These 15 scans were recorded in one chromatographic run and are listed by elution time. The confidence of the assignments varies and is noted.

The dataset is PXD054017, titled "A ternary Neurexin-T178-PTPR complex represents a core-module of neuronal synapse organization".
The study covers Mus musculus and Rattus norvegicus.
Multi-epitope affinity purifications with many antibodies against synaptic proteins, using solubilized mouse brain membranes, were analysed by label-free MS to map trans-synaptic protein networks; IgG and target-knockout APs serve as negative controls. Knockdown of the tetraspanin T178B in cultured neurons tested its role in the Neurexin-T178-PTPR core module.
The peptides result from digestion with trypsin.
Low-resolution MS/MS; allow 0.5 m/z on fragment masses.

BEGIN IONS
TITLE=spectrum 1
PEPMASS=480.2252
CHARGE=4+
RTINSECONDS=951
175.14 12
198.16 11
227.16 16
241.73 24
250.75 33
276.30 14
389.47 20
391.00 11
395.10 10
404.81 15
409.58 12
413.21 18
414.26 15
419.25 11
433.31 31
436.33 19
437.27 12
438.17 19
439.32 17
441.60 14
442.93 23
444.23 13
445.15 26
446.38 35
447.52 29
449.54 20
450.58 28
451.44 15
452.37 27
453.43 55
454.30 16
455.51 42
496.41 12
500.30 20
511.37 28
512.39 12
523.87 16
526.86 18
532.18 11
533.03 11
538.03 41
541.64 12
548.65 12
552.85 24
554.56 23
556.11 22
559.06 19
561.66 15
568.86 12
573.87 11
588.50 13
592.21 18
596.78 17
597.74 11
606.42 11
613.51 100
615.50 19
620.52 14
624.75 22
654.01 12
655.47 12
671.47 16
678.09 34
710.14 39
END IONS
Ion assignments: 175.14 = y1, 250.75 = y4^2, 276.30 = y2, 413.21 = y3, 433.31 = b7^2, 500.30 = y4, 511.37 = b5, 512.39 = b5 isotope, 588.50 = b9^2, 615.50 = y5 or y9-18^2, 671.47 = b6, 710.14 = b11^2
Leading candidate: SRPGLC[Carbamidomethyl]H[Carbamidomethyl]M[Oxidation]YKDSHTR
Estimated confidence: 0.40
Alternative assignments: SRPGLC[Carbamidomethyl]HM[Oxidation]YK[Carbamidomethyl]DSHTR, probability 0.15; [Carbamidomethyl]-SRPGLC[Carbamidomethyl]HM[Oxidation]YKDSHTR, probability 0.10

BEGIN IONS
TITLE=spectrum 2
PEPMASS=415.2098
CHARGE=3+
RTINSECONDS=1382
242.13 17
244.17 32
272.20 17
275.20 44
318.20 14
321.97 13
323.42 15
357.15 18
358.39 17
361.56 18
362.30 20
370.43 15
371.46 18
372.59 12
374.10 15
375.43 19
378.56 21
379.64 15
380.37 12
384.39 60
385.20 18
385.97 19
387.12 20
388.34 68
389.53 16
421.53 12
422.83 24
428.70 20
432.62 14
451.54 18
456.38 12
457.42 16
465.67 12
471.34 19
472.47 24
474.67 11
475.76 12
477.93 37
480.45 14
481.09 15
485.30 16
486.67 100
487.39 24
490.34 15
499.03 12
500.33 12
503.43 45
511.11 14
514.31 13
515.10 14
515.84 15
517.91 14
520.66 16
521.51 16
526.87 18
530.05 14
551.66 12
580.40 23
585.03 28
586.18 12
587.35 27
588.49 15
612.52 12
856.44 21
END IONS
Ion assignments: 244.17 = a2, 272.20 = b2, 275.20 = y3, 371.46 = b6^2, 388.34 = y4, 389.53 = y4 isotope, 422.83 = y8^2, 428.70 = b7^2, 477.93 = y9-18^2, 486.67 = y9^2, 503.43 = y5, 856.44 = b7
Leading candidate: D[Carbamidomethyl]VKPDEDLAGK
Estimated confidence: 0.30
Alternative assignments: [Carbamidomethyl]-DVKPDEDLAGK, probability 0.30; DVK[Carbamidomethyl]PDEDLAGK, probability 0.10

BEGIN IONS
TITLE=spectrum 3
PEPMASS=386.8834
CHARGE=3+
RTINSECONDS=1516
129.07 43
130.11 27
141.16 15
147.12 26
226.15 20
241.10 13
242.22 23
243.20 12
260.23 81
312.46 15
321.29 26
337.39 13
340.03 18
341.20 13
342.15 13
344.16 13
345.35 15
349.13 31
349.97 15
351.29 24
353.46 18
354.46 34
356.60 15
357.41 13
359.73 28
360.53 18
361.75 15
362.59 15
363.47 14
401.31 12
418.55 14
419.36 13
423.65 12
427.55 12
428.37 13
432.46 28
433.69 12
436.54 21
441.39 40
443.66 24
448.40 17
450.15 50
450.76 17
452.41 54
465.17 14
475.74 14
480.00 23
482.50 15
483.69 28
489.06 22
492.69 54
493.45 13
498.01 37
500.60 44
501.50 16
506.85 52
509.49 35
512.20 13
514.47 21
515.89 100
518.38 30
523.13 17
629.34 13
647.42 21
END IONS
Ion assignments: 147.12 = y1, 260.23 = y2, 321.29 = b5^2, 450.15 = b7^2, 452.41 = y7^2, 506.85 = b8^2, 509.49 = y8^2, 512.20 = b4, 518.38 = y4, 647.42 = y5
Leading candidate: [Formyl]-LNKKEEELK
Estimated confidence: 0.85
Alternative assignments: n/a
Calculated monoisotopic mass: 1157.6292 Da
Precursor error: -0.7 ppm

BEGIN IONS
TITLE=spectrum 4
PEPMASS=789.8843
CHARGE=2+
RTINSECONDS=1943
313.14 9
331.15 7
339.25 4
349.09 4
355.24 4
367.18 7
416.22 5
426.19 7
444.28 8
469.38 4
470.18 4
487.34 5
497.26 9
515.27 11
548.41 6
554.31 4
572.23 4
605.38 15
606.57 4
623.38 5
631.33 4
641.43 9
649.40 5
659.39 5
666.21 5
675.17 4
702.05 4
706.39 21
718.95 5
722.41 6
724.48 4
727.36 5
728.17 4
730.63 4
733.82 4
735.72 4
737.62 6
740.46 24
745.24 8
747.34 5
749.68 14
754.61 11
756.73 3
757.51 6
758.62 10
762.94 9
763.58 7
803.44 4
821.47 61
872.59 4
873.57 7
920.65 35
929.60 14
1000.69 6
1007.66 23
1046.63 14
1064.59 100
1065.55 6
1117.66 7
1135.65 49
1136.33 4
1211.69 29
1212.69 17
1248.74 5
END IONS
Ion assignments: 313.14 = b3-18, 331.15 = b3, 416.22 = a4, 426.19 = b4-18, 444.28 = b4, 487.34 = a5, 497.26 = b5-18, 515.27 = b5, 548.41 = y6, 554.31 = b6-18, 572.23 = b6, 605.38 = y7, 606.57 = y7 isotope, 631.33 = a7, 641.43 = b7-18, 659.39 = b7, 706.39 = y8, 740.46 = b8-18, 754.61 = y16^2, 758.62 = b8, 803.44 = y9-18, 821.47 = y9, 873.57 = b9, 920.65 = y10, 1007.66 = y11, 1046.63 = y12-18, 1064.59 = y12, 1065.55 = y12 isotope, 1117.66 = y13-18, 1135.65 = y13, 1248.74 = y14
Leading candidate: ASD[Carbamidomethyl]LAGSVDTGSAGSVK
Estimated confidence: 0.60
Alternative assignments: [Carbamidomethyl]-ASDLAGSVDTGSAGSVK, probability 0.05

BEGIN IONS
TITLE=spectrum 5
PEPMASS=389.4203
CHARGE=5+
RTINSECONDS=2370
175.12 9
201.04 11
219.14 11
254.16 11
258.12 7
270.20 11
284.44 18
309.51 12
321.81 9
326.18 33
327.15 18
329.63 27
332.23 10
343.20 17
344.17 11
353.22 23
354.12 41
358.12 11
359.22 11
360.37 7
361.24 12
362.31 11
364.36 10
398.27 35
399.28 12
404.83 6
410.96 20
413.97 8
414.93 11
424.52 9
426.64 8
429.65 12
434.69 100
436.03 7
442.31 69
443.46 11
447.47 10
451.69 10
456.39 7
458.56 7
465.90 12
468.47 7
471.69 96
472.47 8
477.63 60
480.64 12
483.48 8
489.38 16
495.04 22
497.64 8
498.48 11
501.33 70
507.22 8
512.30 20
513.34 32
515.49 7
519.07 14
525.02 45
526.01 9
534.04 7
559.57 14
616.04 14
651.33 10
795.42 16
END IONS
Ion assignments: 175.12 = y1, 270.20 = b2, 321.81 = b6^2, 353.22 = b3-18, 398.27 = y6^2, 399.28 = y3, 413.97 = b8^2, 434.69 = y10^3, 442.31 = b4, 443.46 = b4 isotope, 477.63 = y11^3 or b9^2, 501.33 = y12^3, 512.30 = y4, 513.34 = b5, 525.02 = y13^3, 559.57 = y8^2, 616.04 = y9^2, 651.33 = y10^2, 795.42 = y6
Leading candidate: RITAAEALKH[Carbamidomethyl]PWISHR
Estimated confidence: 0.70
Alternative assignments: n/a

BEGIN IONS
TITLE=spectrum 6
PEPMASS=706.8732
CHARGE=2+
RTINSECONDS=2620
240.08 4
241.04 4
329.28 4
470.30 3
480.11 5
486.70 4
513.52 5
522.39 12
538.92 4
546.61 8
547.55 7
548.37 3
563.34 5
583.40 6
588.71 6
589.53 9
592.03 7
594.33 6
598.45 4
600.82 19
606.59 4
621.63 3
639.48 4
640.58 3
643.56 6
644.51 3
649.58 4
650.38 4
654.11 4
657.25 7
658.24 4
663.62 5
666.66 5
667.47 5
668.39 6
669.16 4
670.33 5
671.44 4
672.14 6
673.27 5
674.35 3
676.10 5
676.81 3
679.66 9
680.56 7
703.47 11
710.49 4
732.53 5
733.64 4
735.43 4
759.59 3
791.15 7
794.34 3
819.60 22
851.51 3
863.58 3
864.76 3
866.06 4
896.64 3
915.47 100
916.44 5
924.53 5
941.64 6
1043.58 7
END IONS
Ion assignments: 470.30 = a4, 522.39 = y10^2, 703.47 = y7, 710.49 = b6, 915.47 = y9, 916.44 = y9 isotope, 1043.58 = y10
Leading candidate: [Formyl]-VLEKPDPGSLSSR
Estimated confidence: 0.55
Alternative assignments: n/a

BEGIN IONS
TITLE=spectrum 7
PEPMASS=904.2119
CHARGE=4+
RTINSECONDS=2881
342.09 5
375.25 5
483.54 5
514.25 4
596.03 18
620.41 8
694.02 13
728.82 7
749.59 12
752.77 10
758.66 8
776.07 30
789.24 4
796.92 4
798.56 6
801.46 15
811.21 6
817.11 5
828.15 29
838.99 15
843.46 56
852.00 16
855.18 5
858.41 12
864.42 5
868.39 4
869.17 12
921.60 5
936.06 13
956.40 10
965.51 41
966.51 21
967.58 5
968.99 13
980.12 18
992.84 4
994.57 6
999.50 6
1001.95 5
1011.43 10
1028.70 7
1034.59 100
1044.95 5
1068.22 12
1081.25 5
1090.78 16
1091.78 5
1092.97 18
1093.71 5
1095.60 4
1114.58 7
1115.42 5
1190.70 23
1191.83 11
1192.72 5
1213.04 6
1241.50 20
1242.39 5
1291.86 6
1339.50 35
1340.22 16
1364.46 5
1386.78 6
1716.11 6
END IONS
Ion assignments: 342.09 = b3, 375.25 = y3, 483.54 = y8^2, 514.25 = b5, 596.03 = y10^2, 694.02 = y12^2, 728.82 = y20^3, 752.77 = y21^3, 758.66 = y13^2, 776.07 = b23^3, 828.15 = y23^3, 858.41 = y15^2, 868.39 = y7, 936.06 = y26^3, 965.51 = y8, 966.51 = y8 isotope, 968.99 = y27^3, 980.12 = y18^2, 1001.95 = y28^3, 1034.59 = b10, 1068.22 = y30^3, 1092.97 = y20^2, 1093.71 = y9, 1114.58 = b22^2, 1190.70 = y10, 1191.83 = y10 isotope, 1241.50 = y23^2, 1339.50 = y25^2, 1386.78 = y12
Leading candidate: [Formyl]-TDPATPVVKPVPEAPKGGEAEEPVPKPYSQDLSR
Estimated confidence: 0.70
Alternative assignments: T[Formyl]DPATPVVKPVPEAPKGGEAEEPVPKPYSQDLSR, probability 0.05

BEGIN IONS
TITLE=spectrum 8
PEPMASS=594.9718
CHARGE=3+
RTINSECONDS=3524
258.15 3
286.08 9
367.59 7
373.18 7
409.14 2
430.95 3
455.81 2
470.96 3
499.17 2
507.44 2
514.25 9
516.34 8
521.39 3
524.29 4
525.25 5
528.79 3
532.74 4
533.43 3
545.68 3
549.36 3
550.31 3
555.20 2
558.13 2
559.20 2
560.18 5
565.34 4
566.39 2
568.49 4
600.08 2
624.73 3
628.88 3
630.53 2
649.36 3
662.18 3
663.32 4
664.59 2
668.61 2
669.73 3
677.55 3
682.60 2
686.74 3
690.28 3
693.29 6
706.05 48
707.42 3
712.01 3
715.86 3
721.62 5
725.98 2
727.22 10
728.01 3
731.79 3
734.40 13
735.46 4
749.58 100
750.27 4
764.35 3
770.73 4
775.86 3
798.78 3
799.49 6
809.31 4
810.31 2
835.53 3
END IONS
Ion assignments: 286.08 = b3, 373.18 = b4, 516.34 = b10-18^2, 524.29 = y4, 706.05 = y12^2, 734.40 = y6, 735.46 = y6 isotope, 749.58 = y13^2
Leading candidate: [Formyl]-SAVSPDLHITPIYEGR
Estimated confidence: 0.70
Alternative assignments: S[Formyl]AVSPDLHITPIYEGR, probability 0.15

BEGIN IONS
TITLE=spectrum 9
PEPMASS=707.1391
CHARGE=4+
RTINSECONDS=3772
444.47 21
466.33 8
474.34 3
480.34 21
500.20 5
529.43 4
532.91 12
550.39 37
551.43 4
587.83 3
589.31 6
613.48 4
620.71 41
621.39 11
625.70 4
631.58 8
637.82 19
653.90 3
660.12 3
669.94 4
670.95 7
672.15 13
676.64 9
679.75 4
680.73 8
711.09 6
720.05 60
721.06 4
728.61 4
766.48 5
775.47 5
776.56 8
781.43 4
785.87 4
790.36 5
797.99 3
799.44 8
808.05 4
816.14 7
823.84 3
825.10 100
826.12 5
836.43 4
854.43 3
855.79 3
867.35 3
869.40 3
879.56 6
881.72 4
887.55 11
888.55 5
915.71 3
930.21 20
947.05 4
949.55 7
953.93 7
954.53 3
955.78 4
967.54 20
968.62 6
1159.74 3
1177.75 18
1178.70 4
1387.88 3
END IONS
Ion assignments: 444.47 = y8^2, 466.33 = y3, 480.34 = y13^3, 532.91 = b11^2, 550.39 = y15^3, 613.48 = b6, 620.71 = y17^3, 637.82 = b13^2, 676.64 = y19^3, 720.05 = y13^2, 776.56 = y14^2, 781.43 = b8-18, 799.44 = b8, 825.10 = y15^2, 881.72 = y16^2, 887.55 = y8, 888.55 = y8 isotope, 930.21 = y17^2, 949.55 = b10-18, 967.54 = b10, 968.62 = b10 isotope, 1159.74 = b12-18, 1177.75 = b12, 1178.70 = b12 isotope, 1387.88 = b14
Leading candidate: LLEGSLGEPAPLPLPTPQQPPAGVPH[Carbamidomethyl]R
Estimated confidence: 0.70
Alternative assignments: n/a

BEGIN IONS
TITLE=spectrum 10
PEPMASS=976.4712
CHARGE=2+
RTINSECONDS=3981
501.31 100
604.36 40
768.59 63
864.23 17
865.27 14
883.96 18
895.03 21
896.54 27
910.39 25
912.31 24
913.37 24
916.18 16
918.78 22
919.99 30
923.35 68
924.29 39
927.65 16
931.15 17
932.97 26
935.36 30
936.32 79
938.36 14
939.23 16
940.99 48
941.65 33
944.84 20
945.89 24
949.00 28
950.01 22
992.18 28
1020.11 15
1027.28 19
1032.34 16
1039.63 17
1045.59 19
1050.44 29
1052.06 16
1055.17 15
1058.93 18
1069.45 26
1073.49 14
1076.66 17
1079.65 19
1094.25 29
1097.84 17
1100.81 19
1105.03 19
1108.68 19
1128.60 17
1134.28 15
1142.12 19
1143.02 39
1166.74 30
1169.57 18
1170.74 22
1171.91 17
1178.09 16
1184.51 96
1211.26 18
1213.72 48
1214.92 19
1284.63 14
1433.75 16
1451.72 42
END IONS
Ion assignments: 501.31 = y5, 768.59 = y8, 913.37 = b7, 1039.63 = y11, 1184.51 = b10, 1433.75 = b13-18, 1451.72 = b13
Leading candidate: [Formyl]-TPQEDQWDGVGPIPGLSK
Estimated confidence: 0.35
Alternative assignments: n/a

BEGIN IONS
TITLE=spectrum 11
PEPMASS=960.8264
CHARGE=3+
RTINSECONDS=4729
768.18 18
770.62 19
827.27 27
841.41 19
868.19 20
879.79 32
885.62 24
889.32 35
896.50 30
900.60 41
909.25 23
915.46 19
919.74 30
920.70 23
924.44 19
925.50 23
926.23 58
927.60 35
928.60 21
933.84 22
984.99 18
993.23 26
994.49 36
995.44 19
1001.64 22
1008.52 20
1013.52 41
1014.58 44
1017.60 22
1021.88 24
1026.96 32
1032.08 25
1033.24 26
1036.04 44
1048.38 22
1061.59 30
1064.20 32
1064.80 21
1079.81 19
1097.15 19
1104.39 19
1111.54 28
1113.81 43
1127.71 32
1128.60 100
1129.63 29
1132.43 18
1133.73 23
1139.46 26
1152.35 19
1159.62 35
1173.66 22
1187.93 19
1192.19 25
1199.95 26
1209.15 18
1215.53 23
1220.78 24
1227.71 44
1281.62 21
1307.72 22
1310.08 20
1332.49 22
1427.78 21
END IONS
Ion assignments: 868.19 = b15-18^2, 900.60 = y8, 1014.58 = y9, 1111.54 = y10-17, 1128.60 = y10, 1129.63 = y10 isotope, 1227.71 = y11, 1332.49 = b23^2, 1427.78 = y13
Leading candidate: KQEIIK[Formyl]TTEQLIEAVNNGDFEAYAK
Estimated confidence: 0.15
Alternative assignments: [Formyl]-KQEIIKTTEQLIEAVNNGDFEAYAK, probability 0.05; K[Formyl]QEIIKTTEQLIEAVNNGDFEAYAK, probability 0.05

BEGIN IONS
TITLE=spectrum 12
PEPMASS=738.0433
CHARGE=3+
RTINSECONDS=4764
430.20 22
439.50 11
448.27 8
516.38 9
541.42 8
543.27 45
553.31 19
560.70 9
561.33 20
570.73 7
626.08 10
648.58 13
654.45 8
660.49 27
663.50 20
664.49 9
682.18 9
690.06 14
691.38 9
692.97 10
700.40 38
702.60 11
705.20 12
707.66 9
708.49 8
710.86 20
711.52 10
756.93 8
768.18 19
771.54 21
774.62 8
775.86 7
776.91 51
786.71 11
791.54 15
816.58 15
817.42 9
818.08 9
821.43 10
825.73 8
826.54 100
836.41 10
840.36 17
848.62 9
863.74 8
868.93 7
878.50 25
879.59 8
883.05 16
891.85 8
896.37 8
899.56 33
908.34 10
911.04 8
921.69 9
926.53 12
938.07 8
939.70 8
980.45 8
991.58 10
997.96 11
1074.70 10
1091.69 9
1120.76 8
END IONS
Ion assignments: 430.20 = b4-18, 439.50 = y3, 448.27 = b4, 543.27 = b5-18, 553.31 = y4, 561.33 = b5, 570.73 = y9^2, 660.49 = b6, 700.40 = y5, 756.93 = b14^2, 771.54 = y6, 776.91 = y13^2, 816.58 = b8, 817.42 = b8 isotope, 826.54 = y14^2, 883.05 = y15^2, 899.56 = y7, 926.53 = y16^2 or b9-18, 938.07 = b17^2
Leading candidate: [Formyl]-FANSLVGVQQQLQAFNTYR
Estimated confidence: 0.85
Alternative assignments: n/a
Calculated monoisotopic mass: 2211.1073 Da
Precursor error: +0.4 ppm

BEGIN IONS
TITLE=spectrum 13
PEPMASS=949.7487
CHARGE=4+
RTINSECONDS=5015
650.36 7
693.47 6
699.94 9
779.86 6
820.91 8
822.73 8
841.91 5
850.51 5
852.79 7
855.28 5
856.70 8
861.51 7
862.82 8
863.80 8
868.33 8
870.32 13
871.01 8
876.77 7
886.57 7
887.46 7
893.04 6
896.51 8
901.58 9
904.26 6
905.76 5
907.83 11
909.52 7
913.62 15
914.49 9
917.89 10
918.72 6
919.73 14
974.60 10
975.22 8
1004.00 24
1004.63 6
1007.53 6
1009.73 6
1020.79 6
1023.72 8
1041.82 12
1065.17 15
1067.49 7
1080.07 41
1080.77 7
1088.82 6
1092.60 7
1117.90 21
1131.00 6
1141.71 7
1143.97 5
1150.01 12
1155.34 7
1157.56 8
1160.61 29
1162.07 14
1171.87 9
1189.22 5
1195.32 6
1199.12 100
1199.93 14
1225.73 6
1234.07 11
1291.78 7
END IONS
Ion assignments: 699.94 = y13^2, 907.83 = b17^2 or y25-18^3, 913.62 = y25^3, 975.22 = y27^3, 1004.00 = y28^3, 1041.82 = y29^3, 1065.17 = y19^2, 1080.07 = y30^3, 1117.90 = y31^3, 1150.01 = y21^2, 1160.61 = y32^3, 1199.12 = b22^2 or y33^3, 1234.07 = y23^2, 1291.78 = y24^2
Leading candidate: SLDEIDLSALRDPAGIFELVELVGNGTYGQVYKGR isolated at M+1
Estimated confidence: 0.90
Alternative assignments: n/a
Calculated monoisotopic mass: 3793.9527 Da

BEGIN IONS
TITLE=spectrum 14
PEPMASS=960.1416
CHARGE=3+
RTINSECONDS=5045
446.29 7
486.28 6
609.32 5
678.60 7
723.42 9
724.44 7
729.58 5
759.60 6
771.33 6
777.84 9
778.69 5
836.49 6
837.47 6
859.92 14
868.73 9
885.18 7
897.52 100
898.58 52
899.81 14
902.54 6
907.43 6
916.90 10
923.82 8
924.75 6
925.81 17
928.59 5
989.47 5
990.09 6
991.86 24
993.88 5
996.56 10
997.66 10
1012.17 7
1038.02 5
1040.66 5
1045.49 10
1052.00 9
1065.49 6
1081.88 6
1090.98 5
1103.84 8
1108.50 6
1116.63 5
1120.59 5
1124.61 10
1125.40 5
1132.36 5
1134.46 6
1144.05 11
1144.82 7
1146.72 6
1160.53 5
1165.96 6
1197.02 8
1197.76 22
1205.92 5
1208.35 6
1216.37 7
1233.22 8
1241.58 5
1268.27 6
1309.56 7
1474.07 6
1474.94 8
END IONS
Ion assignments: 446.29 = y4, 486.28 = b5, 729.58 = y6, 771.33 = b8-18, 777.84 = b14-18^2, 868.73 = b15^2, 897.52 = y8, 898.58 = y8 isotope, 902.54 = b9, 991.86 = b17^2, 996.56 = y9, 1045.49 = y17^2, 1197.02 = y20^2
Leading candidate: [Formyl]-IVSSASTDLQDYTYYFVPAPWLSVK
Estimated confidence: 0.30
Alternative assignments: n/a

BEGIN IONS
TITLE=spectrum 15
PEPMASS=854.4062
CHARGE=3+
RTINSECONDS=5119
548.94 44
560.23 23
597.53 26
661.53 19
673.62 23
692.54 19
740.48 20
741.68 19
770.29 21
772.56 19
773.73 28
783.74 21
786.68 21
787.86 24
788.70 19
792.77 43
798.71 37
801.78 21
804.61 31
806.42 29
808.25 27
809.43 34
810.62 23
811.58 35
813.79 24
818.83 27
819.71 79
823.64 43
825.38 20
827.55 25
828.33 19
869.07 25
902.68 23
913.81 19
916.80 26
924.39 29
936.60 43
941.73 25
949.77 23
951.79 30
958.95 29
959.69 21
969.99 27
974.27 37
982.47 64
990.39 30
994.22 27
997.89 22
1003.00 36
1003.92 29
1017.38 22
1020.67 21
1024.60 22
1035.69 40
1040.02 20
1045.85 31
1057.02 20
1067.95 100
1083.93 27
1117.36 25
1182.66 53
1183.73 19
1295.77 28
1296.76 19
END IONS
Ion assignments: nothing assigned
Leading candidate: unassigned